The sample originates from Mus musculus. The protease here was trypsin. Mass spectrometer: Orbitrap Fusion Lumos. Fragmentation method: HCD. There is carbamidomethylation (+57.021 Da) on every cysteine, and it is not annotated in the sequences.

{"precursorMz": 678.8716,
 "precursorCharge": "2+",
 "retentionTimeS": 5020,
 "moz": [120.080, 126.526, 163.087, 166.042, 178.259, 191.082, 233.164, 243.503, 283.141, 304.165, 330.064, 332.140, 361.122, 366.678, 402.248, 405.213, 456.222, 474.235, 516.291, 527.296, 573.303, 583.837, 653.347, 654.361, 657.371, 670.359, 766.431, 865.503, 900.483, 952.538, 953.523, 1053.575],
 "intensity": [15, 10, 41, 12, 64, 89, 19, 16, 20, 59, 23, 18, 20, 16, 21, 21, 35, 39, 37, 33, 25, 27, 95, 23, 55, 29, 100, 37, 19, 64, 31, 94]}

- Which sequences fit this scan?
  [Carbamyl]-FLTSVLHNGLGR - 0.90

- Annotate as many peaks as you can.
  766.431: y7
653.347: y6
1053.575: y10
191.082: b1
952.538: y9
304.165: b2
163.087: a1
474.235: b4-H2O
865.503: y8
516.291: y5
527.296: y10++
670.359: precursor-NH3++
583.837: y11++
573.303: b5-H2O
405.213: b3
402.248: y4
120.080: imm. F